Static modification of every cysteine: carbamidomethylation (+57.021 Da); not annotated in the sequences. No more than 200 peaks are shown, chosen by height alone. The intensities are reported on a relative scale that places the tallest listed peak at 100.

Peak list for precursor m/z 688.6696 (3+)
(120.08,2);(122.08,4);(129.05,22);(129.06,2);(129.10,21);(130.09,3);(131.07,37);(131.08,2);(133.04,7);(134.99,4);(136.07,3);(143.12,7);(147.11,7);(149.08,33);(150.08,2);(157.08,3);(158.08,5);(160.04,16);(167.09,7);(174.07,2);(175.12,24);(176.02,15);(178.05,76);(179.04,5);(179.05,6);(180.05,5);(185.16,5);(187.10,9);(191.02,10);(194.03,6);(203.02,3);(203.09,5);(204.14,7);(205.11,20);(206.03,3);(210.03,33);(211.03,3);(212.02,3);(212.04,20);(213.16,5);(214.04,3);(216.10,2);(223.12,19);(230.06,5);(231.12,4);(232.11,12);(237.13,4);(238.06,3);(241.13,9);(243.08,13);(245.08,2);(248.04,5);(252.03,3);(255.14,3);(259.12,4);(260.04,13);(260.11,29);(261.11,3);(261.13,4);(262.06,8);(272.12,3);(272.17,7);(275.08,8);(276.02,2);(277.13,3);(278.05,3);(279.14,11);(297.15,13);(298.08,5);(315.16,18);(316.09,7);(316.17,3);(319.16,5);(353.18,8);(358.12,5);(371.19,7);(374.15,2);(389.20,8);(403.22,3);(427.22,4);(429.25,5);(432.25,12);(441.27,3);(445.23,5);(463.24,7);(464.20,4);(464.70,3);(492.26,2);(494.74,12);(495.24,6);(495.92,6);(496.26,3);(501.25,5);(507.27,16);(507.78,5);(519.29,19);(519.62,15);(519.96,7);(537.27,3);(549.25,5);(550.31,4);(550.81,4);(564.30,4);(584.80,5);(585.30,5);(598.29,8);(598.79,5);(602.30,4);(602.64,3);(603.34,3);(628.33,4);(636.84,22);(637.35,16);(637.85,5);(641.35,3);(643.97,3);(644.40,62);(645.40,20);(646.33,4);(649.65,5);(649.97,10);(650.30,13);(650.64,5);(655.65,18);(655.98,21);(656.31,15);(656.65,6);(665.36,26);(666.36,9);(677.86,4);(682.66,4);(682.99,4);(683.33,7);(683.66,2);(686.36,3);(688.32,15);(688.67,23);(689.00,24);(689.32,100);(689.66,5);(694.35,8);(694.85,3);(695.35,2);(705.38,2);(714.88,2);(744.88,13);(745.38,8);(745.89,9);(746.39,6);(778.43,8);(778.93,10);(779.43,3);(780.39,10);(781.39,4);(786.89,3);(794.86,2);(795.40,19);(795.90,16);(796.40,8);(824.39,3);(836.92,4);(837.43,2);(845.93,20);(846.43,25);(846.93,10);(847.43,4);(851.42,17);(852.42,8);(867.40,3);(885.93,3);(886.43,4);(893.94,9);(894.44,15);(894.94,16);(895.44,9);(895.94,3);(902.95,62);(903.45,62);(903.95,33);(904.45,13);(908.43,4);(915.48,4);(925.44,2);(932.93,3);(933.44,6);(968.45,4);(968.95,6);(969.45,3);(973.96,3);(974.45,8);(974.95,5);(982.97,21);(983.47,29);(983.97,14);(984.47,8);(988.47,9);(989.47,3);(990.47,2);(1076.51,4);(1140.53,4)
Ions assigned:
* 175.12 = y1
* 665.36 = y5
* 780.39 = y6
* 851.42 = y7
* 988.47 = y8
* 494.74 = y8²⁺
* 636.84 = y10²⁺
* 694.35 = y11²⁺
* 744.88 = y12²⁺
* 795.40 = y13²⁺
* 845.93 = y14²⁺
* 902.95 = y15²⁺
* 602.30 = y15³⁺
* 982.97 = y16²⁺
* 655.65 = y16³⁺
* 260.11 = b2
* 374.15 = b3
* 1076.51 = b9
* 628.33 = y10-NH3²⁺
* 786.89 = y13-NH3²⁺
* 836.92 = y14-H2O²⁺
* 893.94 = y15-H2O²⁺
* 894.44 = y15-NH3²⁺
* 973.96 = y16-H2O²⁺
* 974.45 = y16-NH3²⁺
* 598.29 = b10-H2O²⁺
* 232.11 = a2
* 682.66 = prec-H2O³⁺
* 688.67 = prec³⁺
* 120.08 = imm(F)
* 133.04 = imm(C(cam))
* 261.11 = b2 M+1
* 495.24 = y8²⁺ M+1
* 598.79 = b10-H2O²⁺ M+1
* 637.35 = y10²⁺ M+1
* 637.85 = y10²⁺ M+2
* 655.98 = y16³⁺ M+1
* 656.31 = y16³⁺ M+2
* 656.65 = y16³⁺ M+3
* 666.36 = y5 M+1
* 682.99 = prec-H2O³⁺ M+1
* 683.33 = prec-H2O³⁺ M+2
* 683.66 = prec-H2O³⁺ M+3
* 689.00 = prec³⁺ M+1
* 694.85 = y11²⁺ M+1
* 781.39 = y6 M+1
* 795.90 = y13²⁺ M+1
* 796.40 = y13²⁺ M+2
* 837.43 = y14-H2O²⁺ M+1
* 846.43 = y14²⁺ M+1
* 846.93 = y14²⁺ M+2
* 847.43 = y14²⁺ M+3
* 852.42 = y7 M+1
* 894.94 = y15-NH3²⁺ M+1
* 895.44 = y15-NH3²⁺ M+2
* 895.94 = y15-NH3²⁺ M+3
* 903.45 = y15²⁺ M+1
* 903.95 = y15²⁺ M+2
* 904.45 = y15²⁺ M+3
* 974.95 = y16-NH3²⁺ M+1
* 983.47 = y16²⁺ M+1
* 983.97 = y16²⁺ M+2
* 984.47 = y16²⁺ M+3
* 989.47 = y8 M+1
* 990.47 = y8 M+2
Assignment: VCNTTTDRKHADTFLER
Confidence in the match: 0.99
PTMs: only the fixed ones; Calculated monoisotopic mass: 2062.9854 Da; Precursor error: +0.7 ppm; Matched intensity: 42%; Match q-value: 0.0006; Protein match: Inositol 1,4,5-trisphosphate-gated calcium channel ITPR2 (Itpr2, Q9Z329); Protein positions: 1461-1477; Protein's organism: Mus musculus; Precursor neutral mass: 2062.987 Da

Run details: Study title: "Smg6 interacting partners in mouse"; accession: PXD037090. Organism: Mus musculus. Sample conditions: material: testis lysate; treatment: immunoprecipitation with anti-SMG7. The digesting enzyme was trypsin. Run on LTQ Orbitrap Elite, fragmented with HCD.